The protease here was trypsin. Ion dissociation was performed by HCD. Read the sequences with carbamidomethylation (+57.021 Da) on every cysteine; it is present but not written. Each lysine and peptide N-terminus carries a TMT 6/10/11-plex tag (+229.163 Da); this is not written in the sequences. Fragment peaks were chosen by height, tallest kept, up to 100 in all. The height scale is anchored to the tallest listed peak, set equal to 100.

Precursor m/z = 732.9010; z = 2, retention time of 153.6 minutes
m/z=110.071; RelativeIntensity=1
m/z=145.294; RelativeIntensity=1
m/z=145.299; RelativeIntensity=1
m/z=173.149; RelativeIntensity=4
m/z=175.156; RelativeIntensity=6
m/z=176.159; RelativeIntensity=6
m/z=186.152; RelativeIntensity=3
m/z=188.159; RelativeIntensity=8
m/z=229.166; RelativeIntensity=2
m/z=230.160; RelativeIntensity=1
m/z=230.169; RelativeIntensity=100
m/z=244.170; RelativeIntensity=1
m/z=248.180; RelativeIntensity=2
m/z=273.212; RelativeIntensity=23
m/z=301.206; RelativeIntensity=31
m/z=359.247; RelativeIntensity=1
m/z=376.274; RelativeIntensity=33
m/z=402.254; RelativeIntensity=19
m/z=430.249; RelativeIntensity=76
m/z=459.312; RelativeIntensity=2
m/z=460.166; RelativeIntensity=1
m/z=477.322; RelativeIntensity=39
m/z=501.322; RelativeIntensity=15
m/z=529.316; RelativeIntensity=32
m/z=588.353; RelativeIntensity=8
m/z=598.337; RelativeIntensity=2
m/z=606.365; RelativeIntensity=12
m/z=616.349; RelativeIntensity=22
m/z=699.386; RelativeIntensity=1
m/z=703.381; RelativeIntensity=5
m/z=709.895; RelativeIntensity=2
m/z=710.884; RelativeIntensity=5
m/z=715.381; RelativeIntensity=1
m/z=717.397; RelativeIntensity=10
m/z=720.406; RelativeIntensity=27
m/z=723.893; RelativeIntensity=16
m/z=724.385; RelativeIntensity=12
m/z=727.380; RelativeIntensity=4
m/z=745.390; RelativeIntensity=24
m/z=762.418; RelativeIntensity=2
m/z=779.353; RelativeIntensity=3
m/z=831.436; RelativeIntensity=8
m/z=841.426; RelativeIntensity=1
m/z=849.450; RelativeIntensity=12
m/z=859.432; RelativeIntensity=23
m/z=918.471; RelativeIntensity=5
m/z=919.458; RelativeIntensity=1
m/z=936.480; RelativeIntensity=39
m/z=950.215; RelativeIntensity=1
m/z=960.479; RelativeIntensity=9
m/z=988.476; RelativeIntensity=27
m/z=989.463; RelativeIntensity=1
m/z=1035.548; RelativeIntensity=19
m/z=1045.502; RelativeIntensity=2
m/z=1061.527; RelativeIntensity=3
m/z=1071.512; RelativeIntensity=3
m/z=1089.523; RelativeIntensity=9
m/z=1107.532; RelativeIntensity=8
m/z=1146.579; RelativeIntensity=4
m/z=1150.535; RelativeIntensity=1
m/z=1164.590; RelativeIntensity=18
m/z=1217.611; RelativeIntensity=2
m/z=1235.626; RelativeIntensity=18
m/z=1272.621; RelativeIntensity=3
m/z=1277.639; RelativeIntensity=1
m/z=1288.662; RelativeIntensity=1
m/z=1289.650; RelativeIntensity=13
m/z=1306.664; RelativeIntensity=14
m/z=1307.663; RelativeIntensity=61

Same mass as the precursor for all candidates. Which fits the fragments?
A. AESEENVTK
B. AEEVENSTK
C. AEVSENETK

Option C. The b and y ions that match come to 8 for A, 8 for B and 16 for C.

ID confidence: very strong
Labelled peaks:
  230.169 cleaved tag
  273.212 a1
  301.206 b1
  359.247 y1-NH3
  376.274 y1
  402.254 a2
  430.249 b2
  459.312 y2-H2O
  460.166 internal SENE
  477.322 y2
  501.322 a3
  529.316 b3
  588.353 y3-H2O
  598.337 b4-H2O
  606.365 y3
  616.349 b4
  703.381 y4-NH3
  717.397 a5
  720.406 y4
  723.893 precursor-H2O^2+
  724.385 precursor-NH3^2+
  727.380 b5-H2O
  745.390 b5
  831.436 y5-H2O
  841.426 b6-H2O
  849.450 y5
  859.432 b6
  918.471 y6-H2O
  919.458 y6-NH3
  936.480 y6
  960.479 a7
  988.476 b7
  1035.548 y7
  1061.527 a8
  1071.512 b8-H2O
  1089.523 b8
  1146.579 y8-H2O
  1164.590 y8